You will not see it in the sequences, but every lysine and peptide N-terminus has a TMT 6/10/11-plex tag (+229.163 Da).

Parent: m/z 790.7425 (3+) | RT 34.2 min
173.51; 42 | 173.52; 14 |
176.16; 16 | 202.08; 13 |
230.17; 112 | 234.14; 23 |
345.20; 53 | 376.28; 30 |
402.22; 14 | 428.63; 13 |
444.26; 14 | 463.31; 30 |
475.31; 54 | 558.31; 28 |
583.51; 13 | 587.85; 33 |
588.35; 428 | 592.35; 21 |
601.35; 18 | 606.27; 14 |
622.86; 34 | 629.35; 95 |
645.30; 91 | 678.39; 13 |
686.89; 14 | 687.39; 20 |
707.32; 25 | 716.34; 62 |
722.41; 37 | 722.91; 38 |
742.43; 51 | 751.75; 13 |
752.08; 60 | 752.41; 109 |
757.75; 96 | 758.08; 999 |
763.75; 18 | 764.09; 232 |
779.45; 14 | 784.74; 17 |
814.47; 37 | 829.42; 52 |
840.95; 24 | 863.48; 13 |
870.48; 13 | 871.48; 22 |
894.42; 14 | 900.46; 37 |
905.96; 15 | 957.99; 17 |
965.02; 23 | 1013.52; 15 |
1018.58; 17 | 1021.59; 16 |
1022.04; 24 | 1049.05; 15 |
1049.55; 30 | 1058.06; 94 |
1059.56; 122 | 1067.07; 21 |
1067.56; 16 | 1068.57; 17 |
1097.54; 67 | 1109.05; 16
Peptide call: DGQDAIAQS(ph)PEKESK
Estimated confidence: 99%
Modified residues: phosphorylation on S9
Chemical formula: C89[13C]12H168N22[15N]3O37P
Matched intensity: 61%
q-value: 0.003
Source protein: SAFB-like transcription modulator (SLTM, Q9NWH9)
Position in protein: 281-295
Ion assignments:
ion	m/z
whole tag	230.17
b1	345.20
y1	376.28
b2	402.22
y2	463.31
y4++	475.31
y6++	588.35
y3	592.35
y7-H3PO4++	622.86
b4	645.30
y8-H3PO4++	686.89
y8-H3PO4++ isotope	687.39
b5	716.34
y9-H3PO4++	722.41
y9-H3PO4++ isotope	722.91
p-H3PO4+++	758.08
p-H2O+++	784.74
y11-H3PO4++	814.47
b6	829.42
b12-H3PO4++	840.95
b7	900.46
y14++	1013.52
b9-H3PO4	1097.54

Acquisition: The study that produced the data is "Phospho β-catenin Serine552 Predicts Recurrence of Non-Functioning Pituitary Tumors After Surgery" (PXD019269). Origin (species): Homo sapiens. SDS lysis of frozen tumour tissue, pooling per subgroup, trypsin digestion, TMT 4-plex labelling, basic pH RP fractionation into 12 fractions, TiO2 phosphopeptide enrichment; nanoLC-MS/MS on Orbitrap Fusion/Velos, HCD, data-dependent. Recorded for this sample: material: pituitary tumour tissue; clinical group: non-functioning pituitary tumour; extract: TiO2 phosphopeptide enrichment; tmt channels: non-invasive/non-recurrent (126), invasive (127, 129), recurrent (130); fraction: bRPLC fraction 9. Digestion enzyme: trypsin. The spectra were recorded with HCD fragmentation.